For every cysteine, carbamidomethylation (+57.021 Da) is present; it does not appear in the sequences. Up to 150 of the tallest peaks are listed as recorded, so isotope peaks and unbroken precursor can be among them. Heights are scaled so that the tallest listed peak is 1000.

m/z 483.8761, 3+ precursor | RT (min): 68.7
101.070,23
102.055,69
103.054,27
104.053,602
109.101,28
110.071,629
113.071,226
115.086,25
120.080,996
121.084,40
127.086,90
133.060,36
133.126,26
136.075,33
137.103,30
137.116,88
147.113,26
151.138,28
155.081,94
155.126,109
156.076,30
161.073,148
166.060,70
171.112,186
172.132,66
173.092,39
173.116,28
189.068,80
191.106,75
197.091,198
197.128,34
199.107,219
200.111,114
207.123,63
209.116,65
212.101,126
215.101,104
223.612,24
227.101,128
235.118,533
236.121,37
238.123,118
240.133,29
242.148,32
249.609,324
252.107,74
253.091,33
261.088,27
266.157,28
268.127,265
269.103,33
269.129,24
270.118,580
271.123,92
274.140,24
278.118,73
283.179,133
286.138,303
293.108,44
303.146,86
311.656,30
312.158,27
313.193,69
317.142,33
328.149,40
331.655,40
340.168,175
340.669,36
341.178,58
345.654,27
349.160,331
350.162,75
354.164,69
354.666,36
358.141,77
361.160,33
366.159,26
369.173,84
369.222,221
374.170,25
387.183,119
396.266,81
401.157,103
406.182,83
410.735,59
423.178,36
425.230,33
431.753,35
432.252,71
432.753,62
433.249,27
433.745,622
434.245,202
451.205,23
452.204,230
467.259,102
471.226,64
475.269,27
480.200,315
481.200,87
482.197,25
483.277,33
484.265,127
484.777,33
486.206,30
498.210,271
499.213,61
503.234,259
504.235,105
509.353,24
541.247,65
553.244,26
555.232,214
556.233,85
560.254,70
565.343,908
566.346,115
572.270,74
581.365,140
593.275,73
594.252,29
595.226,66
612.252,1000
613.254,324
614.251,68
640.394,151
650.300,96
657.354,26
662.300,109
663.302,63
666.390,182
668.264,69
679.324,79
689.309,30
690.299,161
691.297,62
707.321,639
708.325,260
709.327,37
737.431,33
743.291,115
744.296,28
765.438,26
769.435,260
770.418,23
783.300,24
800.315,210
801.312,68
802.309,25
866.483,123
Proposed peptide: PHNPGFGMGGPMHN [99%]
Mods: none; Calculated mass: 1448.6078 Da; Mass error: -0.9 ppm; Backbone bonds with an ion: 12 of 13; Protein match: Interleukin enhancer-binding factor 3 (ILF3, Q12906); Organism: Homo sapiens
Ion assignments: {"104.053": "imm(M)", "110.071": "imm(H)", "120.080": "imm(F)", "121.084": "imm(F) 13C", "127.086": "internal PG-CO", "133.060": "y(1)+", "155.081": "internal PG", "161.073": "internal GM-CO", "189.068": "internal GM", "207.123": "a(2)+", "212.101": "internal NP", "223.612": "b(4)++", "235.118": "b(2)+", "236.121": "b(2)+ 13C", "249.609": "y(4)++", "252.107": "y(2)-H2O+", "253.091": "y(2)-NH3+", "269.103": "internal MH", "270.118": "y(2)+", "271.123": "y(2)+ 13C", "278.118": "y(5)++", "317.142": "b(6)-NH3++", "345.654": "b(7)-NH3++", "349.160": "b(3)+", "350.162": "b(3)+ 13C", "354.164": "b(7)++", "354.666": "b(7)++ 13C", "366.159": "internal PMH", "401.157": "y(3)+", "406.182": "internal HNPG", "423.178": "internal GPMH", "480.200": "y(4)-H2O+", "481.200": "y(4)-H2O+ 13C", "486.206": "b(5)-NH3+", "498.210": "y(4)+", "499.213": "y(4)+ 13C", "503.234": "b(5)+", "504.235": "b(5)+ 13C", "555.232": "y(5)+", "556.233": "y(5)+ 13C", "595.226": "y(6)-NH3+", "612.252": "y(6)+", "613.254": "y(6)+ 13C", "614.251": "y(6)+ 13C2", "650.300": "b(6)+", "668.264": "y(13)-NH3++", "679.324": "a(7)+", "689.309": "b(7)-H2O+", "690.299": "b(7)-NH3+", "691.297": "b(7)-NH3+ 13C", "707.321": "b(7)+", "708.325": "b(7)+ 13C", "709.327": "b(7)+ 13C2", "743.291": "y(7)+", "744.296": "y(7)+ 13C", "800.315": "y(8)+", "801.312": "y(8)+ 13C", "802.309": "y(8)+ 13C2"}

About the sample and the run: In terms of species, the sample is from Homo sapiens. Sample conditions: material: cultured cells; method: SILAC triplex (light, medium, heavy), Q Exactive HCD DDA; mixed cell types: embryonic stem cells, embryonic stem cell-derived MSC, bone marrow-derived MSC; extract: chromatin-bound protein fraction; fraction: 10. Which fragmentation method? HCD.